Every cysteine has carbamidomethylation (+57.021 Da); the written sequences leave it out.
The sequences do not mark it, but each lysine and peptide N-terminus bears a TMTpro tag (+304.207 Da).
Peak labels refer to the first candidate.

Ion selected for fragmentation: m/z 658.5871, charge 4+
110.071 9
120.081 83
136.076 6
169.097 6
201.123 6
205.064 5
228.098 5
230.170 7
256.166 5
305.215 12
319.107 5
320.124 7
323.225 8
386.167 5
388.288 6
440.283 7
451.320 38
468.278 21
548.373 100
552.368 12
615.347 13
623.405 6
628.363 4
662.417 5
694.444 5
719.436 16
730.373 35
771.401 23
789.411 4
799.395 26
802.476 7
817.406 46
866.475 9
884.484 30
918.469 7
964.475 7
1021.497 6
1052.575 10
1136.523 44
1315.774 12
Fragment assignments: 451.320 y1; 548.373 y2; 662.417 y3; 719.436 y4; 866.475 y5; 468.278 b1; 615.347 b2; 730.373 b3; 817.406 b4; 964.475 b5; 1021.497 b6; 1136.523 b7; 802.476 y5-CH4SO; 799.395 b4-H2O; 440.283 a1; 789.411 a4; 201.123 int. LS; 205.064 int. M[+15.9949]G; 319.107 int. M[+15.9949]GN; 320.124 int. FGD; 120.081 Imm-F; 136.076 Imm-Y; 305.215 cleaved tag
Peptide: YFDSFGDLSSASAIM[+15.9949]GNPK
Estimated confidence: 99%
Modifications: oxidation on M15; Molecular formula: C105[13C]14H181N23[15N]4O37S; Error: +0.4 ppm; Explained intensity: 76%; Bond coverage: 12 of 18; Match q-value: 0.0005

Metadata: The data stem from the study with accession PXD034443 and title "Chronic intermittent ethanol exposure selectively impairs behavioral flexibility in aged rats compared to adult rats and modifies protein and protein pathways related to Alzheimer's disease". The sample is from Rattus norvegicus. Digested with trypsin. Spectra were acquired on Q Exactive HF.